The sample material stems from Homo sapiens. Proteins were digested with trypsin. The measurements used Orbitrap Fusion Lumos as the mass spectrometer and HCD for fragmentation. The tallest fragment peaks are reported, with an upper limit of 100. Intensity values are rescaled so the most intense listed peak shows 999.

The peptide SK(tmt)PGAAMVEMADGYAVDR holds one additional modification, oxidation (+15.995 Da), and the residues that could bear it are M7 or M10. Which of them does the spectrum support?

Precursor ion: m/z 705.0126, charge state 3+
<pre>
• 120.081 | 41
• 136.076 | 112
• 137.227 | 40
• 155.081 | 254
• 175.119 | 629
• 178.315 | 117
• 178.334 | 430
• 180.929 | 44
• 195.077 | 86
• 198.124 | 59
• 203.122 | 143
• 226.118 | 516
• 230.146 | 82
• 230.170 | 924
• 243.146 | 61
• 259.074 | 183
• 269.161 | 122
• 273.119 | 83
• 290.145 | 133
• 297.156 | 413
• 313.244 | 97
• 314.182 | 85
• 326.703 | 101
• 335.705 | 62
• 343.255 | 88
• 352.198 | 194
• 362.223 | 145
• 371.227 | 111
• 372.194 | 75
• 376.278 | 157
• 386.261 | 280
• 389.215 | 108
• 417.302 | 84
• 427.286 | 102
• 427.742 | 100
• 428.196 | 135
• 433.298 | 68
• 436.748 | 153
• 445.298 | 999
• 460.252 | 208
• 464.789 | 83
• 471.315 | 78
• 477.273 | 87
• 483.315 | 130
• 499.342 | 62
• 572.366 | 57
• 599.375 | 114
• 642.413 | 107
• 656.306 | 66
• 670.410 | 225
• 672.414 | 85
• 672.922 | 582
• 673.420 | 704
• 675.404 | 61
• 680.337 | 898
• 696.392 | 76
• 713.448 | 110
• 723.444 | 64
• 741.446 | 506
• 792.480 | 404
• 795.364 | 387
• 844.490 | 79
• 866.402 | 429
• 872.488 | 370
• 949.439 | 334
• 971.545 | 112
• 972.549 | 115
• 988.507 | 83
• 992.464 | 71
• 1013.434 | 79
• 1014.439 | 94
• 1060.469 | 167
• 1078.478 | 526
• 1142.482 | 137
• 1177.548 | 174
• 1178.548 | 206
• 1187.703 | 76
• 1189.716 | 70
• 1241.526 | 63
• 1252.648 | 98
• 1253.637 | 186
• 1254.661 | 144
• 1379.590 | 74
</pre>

The location is M10: SK(tmt)PGAAMVEM(ox)ADGYAVDR. Putting the modification on M10 matches b7++ at 436.748, b7 at 872.488 and y10 at 1142.482; putting it on M7 does not.

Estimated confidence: high
Fragment annotation: imm Y at 136.076, PG internal at 155.081, y1 at 175.119, PGA internal at 226.118, tag ion at 230.170, y2-NH3 at 273.119, y2 at 290.145, PGAA internal at 297.156, b5-H2O++ at 326.703, b5++ at 335.705, b6-H2O++ at 362.223, b6++ at 371.227, y3 at 389.215, a2 at 417.302, b2-H2O at 427.286, b7-H2O++ at 427.742, PGAAM internal at 428.196, b7++ at 436.748, b2 at 445.298, y4 at 460.252, b8-H2O++ at 477.273, b4 at 599.375, a5 at 642.413, b5 at 670.410, y6 at 680.337, a6 at 713.448, b6-H2O at 723.444, b6 at 741.446, y7 at 795.364, a7 at 844.490, y8 at 866.402, b7 at 872.488, y9-CH4SO at 949.439, b8 at 971.545, b8 13C at 972.549, y9 at 1013.434, y9 13C at 1014.439, y10-CH4SO at 1078.478, y10 at 1142.482, y11-CH4SO at 1177.548, y11-CH4SO 13C at 1178.548